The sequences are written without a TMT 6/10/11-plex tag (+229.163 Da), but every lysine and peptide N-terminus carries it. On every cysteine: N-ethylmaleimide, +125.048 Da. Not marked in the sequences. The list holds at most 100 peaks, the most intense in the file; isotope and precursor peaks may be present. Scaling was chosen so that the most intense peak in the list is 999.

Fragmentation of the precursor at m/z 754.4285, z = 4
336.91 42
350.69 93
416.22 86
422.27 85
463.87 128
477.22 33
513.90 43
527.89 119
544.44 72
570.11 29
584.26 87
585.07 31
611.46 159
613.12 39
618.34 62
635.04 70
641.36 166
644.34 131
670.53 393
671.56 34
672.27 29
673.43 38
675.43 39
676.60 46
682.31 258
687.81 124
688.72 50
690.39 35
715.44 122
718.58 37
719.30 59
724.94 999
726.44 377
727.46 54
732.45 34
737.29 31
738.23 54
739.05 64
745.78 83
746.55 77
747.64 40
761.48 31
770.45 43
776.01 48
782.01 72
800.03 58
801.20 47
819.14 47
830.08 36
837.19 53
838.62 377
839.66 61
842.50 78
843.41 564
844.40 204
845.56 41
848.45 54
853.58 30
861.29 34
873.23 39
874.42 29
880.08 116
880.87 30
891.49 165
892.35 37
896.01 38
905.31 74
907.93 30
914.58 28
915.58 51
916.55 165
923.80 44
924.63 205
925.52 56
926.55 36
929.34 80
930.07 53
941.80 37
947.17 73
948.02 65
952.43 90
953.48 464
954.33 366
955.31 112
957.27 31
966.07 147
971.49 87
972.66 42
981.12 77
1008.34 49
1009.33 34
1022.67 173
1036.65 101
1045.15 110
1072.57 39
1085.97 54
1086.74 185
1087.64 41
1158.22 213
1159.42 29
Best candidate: not identified
Observed mass: 3013.685 Da

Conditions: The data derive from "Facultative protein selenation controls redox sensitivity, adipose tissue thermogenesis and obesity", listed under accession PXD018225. Species sampled: Mus musculus. The digest was prepared with trypsin. The instrument in this experiment was LTQ Orbitrap Velos; ions were fragmented by CID. Low-resolution MS/MS; allow 0.5 m/z on fragment masses.